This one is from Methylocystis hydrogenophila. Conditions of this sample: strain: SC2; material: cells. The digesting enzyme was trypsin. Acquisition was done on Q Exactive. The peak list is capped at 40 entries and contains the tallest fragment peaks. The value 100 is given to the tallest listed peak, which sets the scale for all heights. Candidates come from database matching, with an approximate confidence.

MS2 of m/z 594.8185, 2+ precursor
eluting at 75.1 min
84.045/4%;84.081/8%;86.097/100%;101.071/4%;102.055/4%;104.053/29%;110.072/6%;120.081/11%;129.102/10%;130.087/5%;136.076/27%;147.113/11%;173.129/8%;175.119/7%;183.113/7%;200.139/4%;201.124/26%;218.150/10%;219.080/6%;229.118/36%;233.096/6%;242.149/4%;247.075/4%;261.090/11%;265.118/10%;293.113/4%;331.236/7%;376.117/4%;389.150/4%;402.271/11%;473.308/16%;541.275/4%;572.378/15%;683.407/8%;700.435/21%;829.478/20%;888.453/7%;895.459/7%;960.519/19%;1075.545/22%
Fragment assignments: y1 +K = 147.113; y2 +A = 218.150; y3 +L = 331.236; y4 +A = 402.271; y5 +A = 473.308; y6 +V = 572.378; y7 +Q = 700.435; y8 +E = 829.478; y9 +M = 960.519; y10 +D = 1075.545; b2 +ID = 229.118; y1-H2O = 129.102; y1-NH3 = 130.087; y2-H2O = 200.139; y7-NH3 = 683.407; a2 = 201.124; internal DM-CO = 219.080; internal ME-CO = 233.096; internal VAA = 242.149; internal DM = 247.075; internal ME = 261.090; internal DME = 376.117; internal MEQ = 389.150; immonium E-H2O = 84.045; immonium K-NH3 = 84.081; immonium L/I = 86.097; immonium Q = 101.071; immonium E = 102.055; immonium M = 104.053
Putative peptide: IDMEQVAALAK
Confidence: 0.99
Mods: none
Calculated mass: 1187.6220 Da
Error: +0.4 ppm
Matched intensity: 82%
Cleavages seen: 10 of 10
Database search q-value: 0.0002
Protein: Serine hydroxymethyltransferase (glyA, A0A3G8M4P7)
Location: 157-167
Observed mass: 1187.622 Da
Stretches of unproven order: none